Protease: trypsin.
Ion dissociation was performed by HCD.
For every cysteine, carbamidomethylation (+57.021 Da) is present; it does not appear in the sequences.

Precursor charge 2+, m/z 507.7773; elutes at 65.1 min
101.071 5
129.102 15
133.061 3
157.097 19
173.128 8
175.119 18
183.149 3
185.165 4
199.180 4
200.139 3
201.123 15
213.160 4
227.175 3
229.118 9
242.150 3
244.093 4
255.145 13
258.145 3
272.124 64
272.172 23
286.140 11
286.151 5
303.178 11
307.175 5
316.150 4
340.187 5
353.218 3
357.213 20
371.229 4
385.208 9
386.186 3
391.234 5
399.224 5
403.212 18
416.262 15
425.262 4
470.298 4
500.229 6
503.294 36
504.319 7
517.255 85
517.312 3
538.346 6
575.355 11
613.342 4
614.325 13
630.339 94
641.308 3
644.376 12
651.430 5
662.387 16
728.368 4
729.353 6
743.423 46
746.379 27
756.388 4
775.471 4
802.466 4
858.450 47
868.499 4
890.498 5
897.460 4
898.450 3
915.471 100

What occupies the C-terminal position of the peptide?
Arginine, symbol R.

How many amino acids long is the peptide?
It has 9 residues.

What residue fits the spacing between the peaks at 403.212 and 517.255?
The step is 114.043; asparagine (N) has residue mass 114.043 and matches it.

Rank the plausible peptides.
VGDLLNMPR
How sure: highly likely, 90%

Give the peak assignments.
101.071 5 n/a
129.102 15 a2+
133.061 3 n/a
157.097 19 b2+
173.128 8 n/a
175.119 18 y1+
183.149 3 n/a
185.165 4 n/a
199.180 4 int. LL-CO
200.139 3 n/a
201.123 15 int. DL-CO
213.160 4 n/a
227.175 3 int. LL
229.118 9 int. DL
242.150 3 n/a
244.093 4 n/a
255.145 13 y2-NH3+
258.145 3 n/a
272.124 64 b3+
272.172 23 y2+
286.140 11 int. GDL
286.151 5 n/a
303.178 11 n/a
307.175 5 n/a
316.150 4 n/a
340.187 5 n/a
353.218 3 n/a
357.213 20 a4+
371.229 4 n/a
385.208 9 b4+
386.186 3 y3-NH3+
391.234 5 n/a
399.224 5 int. GDLL
403.212 18 y3+
416.262 15 n/a
425.262 4 n/a
470.298 4 n/a
500.229 6 y4-NH3+
503.294 36 n/a
504.319 7 n/a
517.255 85 y4+
517.312 3 n/a
538.346 6 n/a
575.355 11 n/a
613.342 4 n/a
614.325 13 n/a
630.339 94 y5+
641.308 3 n/a
644.376 12 n/a
651.430 5 n/a
662.387 16 n/a
728.368 4 n/a
729.353 6 n/a
743.423 46 y6+
746.379 27 n/a
756.388 4 n/a
775.471 4 n/a
802.466 4 n/a
858.450 47 y7+
868.499 4 n/a
890.498 5 n/a
897.460 4 y8-H2O+
898.450 3 y8-NH3+
915.471 100 y8+
Likely co-fragmented peptide: KYVLASLDQSLQR (3+, m/z 507.62): 303.178 y2+, 391.234 b3+, 416.262 y3+, 503.294 y4+, 504.319 b4+, 575.355 b5+, 662.387 b6+, 746.379 y6+, 775.471 b7+, 890.498 b8+